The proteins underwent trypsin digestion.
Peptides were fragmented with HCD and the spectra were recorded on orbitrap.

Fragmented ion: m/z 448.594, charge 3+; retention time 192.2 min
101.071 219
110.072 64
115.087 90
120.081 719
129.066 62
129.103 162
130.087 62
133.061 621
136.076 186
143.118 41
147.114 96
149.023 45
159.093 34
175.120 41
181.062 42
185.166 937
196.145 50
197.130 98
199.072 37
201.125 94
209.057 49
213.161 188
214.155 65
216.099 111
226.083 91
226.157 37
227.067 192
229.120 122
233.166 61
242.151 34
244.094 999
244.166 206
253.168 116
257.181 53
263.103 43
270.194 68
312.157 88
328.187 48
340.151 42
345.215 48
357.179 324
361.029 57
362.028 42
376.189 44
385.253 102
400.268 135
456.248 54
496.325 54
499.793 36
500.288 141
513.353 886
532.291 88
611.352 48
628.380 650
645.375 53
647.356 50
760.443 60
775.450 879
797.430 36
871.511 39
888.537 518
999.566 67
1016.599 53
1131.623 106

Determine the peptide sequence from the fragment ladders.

The precursor, m/z 448.594 with charge state 3+, has neutral mass 1342.760 Da.

For the y series, read from the C-terminus and start from water plus a proton (19.018):
y1 147.114: +128.096 = K
y2 244.166: +97.052 = P
y3 400.268: +156.102 = R
y4 513.353: +113.085 = L/I
y5 628.380: +115.027 = D
y6 775.450: +147.070 = F
y7 888.537: +113.087 = L/I
y8 1016.599: +128.062 = Q
y9 1131.623: +115.024 = D
Subtract the last y ion from the whole peptide (MH+): 212.14 = a gap that may be L/I + V (this step gives no order)

b ions in order from the N-terminus, measured from a proton (1.007):
b2 213.161: +212.154 = a gap that may be L/I + V (this step gives no order)
b3 328.187: +115.026 = D
b4 456.248: +128.061 = Q

Reading, N- to C-terminus: [212.154]DQLFDLRPK (unresolved stretches are given as masses). L is written for L/I.

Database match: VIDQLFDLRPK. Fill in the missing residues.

The gap of 212.154 is VI, calculated 212.152.
The peptide's calculated mass is 1342.761 Da.

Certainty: 99%
What each peak is:
- immonium Q, 101.07
- immonium F, 120.08
- y1-H2O, 129.10
- y1-NH3, 130.09
- y1, 147.11
- a2, 185.17
- internal ID-CO, 201.13
- b2, 213.16
- internal QL-CO, 214.16
- internal DQ-CO, 216.10
- y2-H2O, 226.16
- internal ID, 229.12
- internal QL, 242.15
- internal DQ, 244.09
- y2, 244.17
- y4^2, 257.18
- internal FD, 263.10
- internal LR, 270.19
- b3, 328.19
- internal IDQ, 357.18
- internal LFD, 376.19
- y3, 400.27
- b4, 456.25
- y4-NH3, 496.33
- y8-H2O^2, 499.79
- y8-NH3^2, 500.29
- y4, 513.35
- internal FDLR, 532.29
- y5-NH3, 611.35
- y5, 628.38
- y6, 775.45
- y7-NH3, 871.51
- y7, 888.54
- y8-NH3, 999.57
- y8, 1016.60
- y9, 1131.62